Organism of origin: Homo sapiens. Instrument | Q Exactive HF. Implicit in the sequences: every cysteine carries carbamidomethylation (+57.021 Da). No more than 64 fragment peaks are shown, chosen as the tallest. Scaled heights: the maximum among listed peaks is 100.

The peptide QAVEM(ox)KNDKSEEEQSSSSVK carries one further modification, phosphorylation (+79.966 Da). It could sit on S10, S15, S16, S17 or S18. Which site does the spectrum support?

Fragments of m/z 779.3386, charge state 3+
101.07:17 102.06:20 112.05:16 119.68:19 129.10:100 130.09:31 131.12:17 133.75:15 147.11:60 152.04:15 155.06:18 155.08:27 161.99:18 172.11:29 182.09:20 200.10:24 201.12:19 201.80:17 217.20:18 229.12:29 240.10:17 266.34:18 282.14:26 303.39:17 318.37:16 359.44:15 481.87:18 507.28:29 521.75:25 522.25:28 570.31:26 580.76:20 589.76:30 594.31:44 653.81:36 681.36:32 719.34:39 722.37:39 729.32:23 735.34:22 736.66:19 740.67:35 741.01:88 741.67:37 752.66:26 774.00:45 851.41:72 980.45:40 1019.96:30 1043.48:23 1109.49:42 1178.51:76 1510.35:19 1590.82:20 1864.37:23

When tested against y6 at 594.31, y8 at 851.41 and y10 at 1109.49, the placement at S10 holds and the placement at S15 does not. When tested against y6 at 594.31, y8 at 851.41 and y10 at 1109.49, the placement at S10 holds and the placement at S16 does not. Localization to S10 is in line with y6 at 594.31, y8 at 851.41 and y10 at 1109.49; localization to S17 is not. The site turns out to be S10: QAVEM(ox)KNDKS(ph)EEEQSSSSVK.

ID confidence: 99%
Labelled peaks:
129.10: y1-H2O
1178.51: y11-H3PO4
851.41: y8
147.11: y1
594.31: y6
1109.49: y10
980.45: y9
722.37: y7
653.81: y12-H3PO4(2+)
130.09: y1-NH3
1019.96: y18-H3PO4(2+)
589.76: y11-H3PO4(2+)
229.12: int(VE)
172.11: a2
507.28: y5
522.25: b9-H2O(2+) isotope
282.14: b3-NH3
521.75: b9-H2O(2+)
200.10: b2
1043.48: b9-NH3
102.06: imm E
182.09: b2-H2O
736.66: y19(3+)
201.12: int(VE-CO)
101.07: a1